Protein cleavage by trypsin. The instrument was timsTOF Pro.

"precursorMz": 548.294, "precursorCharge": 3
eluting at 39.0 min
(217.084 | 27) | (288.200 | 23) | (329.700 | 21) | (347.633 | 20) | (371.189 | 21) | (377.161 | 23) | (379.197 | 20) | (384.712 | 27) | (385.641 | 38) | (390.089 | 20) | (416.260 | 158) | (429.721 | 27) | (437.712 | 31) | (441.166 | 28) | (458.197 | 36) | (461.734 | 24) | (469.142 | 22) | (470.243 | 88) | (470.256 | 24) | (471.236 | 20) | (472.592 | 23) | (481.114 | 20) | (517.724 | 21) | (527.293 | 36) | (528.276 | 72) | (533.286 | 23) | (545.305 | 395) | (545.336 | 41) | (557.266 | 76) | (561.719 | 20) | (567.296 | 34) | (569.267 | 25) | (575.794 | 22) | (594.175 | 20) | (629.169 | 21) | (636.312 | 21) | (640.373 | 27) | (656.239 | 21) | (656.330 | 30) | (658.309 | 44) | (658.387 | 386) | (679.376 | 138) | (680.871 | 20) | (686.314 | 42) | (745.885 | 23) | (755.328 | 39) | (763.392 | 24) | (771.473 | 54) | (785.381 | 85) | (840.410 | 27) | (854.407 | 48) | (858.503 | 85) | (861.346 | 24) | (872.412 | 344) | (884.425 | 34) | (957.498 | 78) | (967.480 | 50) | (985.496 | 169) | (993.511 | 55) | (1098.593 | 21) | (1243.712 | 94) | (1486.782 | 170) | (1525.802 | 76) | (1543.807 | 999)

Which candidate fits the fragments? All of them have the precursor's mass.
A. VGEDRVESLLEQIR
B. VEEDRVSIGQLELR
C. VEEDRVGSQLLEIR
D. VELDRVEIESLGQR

A fits best.

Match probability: 99%
Peak assignments: y13 = 1543.807; y4 = 545.305; y5 = 658.387; b8 = 872.412; y12 = 1486.782; b9 = 985.496; y3 = 416.260; y11^2+ = 679.376; y7 = 858.503; b7 = 785.381; a9 = 957.498; y13-18 = 1525.802; b5 = 557.266; y4-17 = 528.276; y6 = 771.473; b9-18 = 967.480; b8-18 = 854.407; int GEDR = 458.197; y4-18 = 527.293; b6 = 656.330; y5-18 = 640.373; int ES = 217.084; y13-18^2+ = 763.392; y2 = 288.200; b10 = 1098.593; y5^2+ = 329.700